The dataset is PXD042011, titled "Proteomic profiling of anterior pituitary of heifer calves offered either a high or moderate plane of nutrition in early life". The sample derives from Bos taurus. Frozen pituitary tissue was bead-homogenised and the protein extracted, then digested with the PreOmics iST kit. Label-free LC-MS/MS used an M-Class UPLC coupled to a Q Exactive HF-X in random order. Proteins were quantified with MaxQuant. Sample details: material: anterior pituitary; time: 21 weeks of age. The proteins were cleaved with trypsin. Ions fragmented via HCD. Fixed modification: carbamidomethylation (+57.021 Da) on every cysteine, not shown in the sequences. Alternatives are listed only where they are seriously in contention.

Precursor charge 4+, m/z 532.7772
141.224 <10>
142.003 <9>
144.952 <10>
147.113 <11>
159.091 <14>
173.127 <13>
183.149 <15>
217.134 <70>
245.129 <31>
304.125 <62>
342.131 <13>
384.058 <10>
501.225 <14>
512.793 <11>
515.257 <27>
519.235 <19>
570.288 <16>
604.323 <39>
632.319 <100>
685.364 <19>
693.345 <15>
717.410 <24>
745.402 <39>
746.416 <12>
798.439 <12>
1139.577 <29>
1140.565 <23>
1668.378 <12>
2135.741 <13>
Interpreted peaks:
- y(1), 147.113
- y(5), 515.257
- y(7), 685.364
- y(11), 1139.577
- y(11)(2+), 570.288
- b(5), 519.235
- b(6), 632.319
- b(7), 745.402
- b(5)-H2O, 501.225
- a(6), 604.323
- a(7), 717.410
- int PF-CO, 217.134
- int PF, 245.129
- int PED, 342.131
Peptide matches:
1) RMSGSLLPFPEDLGISSHGK, 90%
Mods: none
Intensity explained: 65%
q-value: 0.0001
Taxon: Bos taurus
Order not shown by the fragments: R1-S5, P8-F9, P10-L13, G14-I15, S16-G19